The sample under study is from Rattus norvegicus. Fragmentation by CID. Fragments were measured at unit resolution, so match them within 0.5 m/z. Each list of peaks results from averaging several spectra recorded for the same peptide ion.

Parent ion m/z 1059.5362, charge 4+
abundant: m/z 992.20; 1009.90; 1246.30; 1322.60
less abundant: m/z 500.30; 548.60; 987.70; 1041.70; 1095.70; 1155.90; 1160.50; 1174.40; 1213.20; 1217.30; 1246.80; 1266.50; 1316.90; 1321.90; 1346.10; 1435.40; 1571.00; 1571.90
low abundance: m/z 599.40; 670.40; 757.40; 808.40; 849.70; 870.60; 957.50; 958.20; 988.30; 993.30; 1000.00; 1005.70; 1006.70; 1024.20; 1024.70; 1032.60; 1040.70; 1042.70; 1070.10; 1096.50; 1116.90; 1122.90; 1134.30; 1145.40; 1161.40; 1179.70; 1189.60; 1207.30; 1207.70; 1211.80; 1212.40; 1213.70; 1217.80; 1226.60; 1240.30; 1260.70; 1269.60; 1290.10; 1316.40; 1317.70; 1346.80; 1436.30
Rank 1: SLAPAFESFC[Carbamidomethyl]QGNHGPLPLLGQSEPEKTFPQLSAVPDIR
Probability: 99%
Backbone bonds with an ion: 11 of 38
Assigned peaks:
m/z 1246.30: b35 3+
m/z 1571.00: b29 2+
m/z 1346.10: y37 3+
m/z 1217.30: y33 3+
m/z 548.60: y10 2+
m/z 1213.20: b34 3+
m/z 1095.70: y10
m/z 1160.50: b32 3+
m/z 1316.90: y24 2+ or b37 3+
m/z 500.30: y4
m/z 1211.80: y22 2+
m/z 757.40: y7
m/z 1189.60: b33 3+
m/z 1096.50: y10 isotope
m/z 957.50: y17 2+
m/z 599.40: y5
m/z 849.70: y15 2+
m/z 670.40: y6
m/z 1269.60: b24 2+
m/z 870.60: y8